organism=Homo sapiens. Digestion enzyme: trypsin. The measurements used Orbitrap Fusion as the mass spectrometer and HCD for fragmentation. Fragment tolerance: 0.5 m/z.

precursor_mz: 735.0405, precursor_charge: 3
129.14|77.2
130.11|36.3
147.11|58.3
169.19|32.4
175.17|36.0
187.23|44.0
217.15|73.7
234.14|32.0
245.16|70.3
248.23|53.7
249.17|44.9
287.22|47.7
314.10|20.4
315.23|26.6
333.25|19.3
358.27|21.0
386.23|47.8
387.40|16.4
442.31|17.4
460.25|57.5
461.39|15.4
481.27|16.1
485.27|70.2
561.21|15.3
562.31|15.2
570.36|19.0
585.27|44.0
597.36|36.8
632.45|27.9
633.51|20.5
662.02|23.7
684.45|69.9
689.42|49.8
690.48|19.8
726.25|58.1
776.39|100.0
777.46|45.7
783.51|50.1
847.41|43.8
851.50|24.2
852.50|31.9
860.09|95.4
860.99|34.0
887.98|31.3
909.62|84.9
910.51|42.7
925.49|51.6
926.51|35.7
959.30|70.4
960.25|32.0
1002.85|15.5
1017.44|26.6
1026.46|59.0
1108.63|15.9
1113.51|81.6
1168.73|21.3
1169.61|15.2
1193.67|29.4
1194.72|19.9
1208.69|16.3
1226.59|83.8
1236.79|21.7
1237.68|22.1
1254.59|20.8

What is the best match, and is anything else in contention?
ASQVVFMSGKEITVEHPDTK
Assignment confidence: secure, 99%
Runners-up: none found

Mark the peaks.
860.09 = y15 2+ | 909.62 = y16 2+ | 129.14 = y1-H2O | 959.30 = y17 2+ | 485.27 = b5 | 147.11 = y1 | 726.25 = y6 | 460.25 = y4 | 248.23 = y2 | 386.23 = b4 | 287.22 = b3 | 585.27 = y10 2+ | 597.36 = y5 | 926.51 = y8 | 632.45 = b6 | 1017.44 = b10-H2O | 1168.73 = y10 | 358.27 = a4 | 442.31 = y4-H2O | 387.40 = b4 isotope | 481.27 = y13 3+ | 461.39 = y4 isotope | 1169.61 = y10 isotope

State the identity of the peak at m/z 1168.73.
The peak at m/z 1168.73 belongs to y10, i.e. the last 10 residues (EITVEHPDTK), charge 1+.

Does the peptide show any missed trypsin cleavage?
The enzyme failed to cut after K10, giving a count of 1.

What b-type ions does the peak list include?
b3, b4, b5 and b6.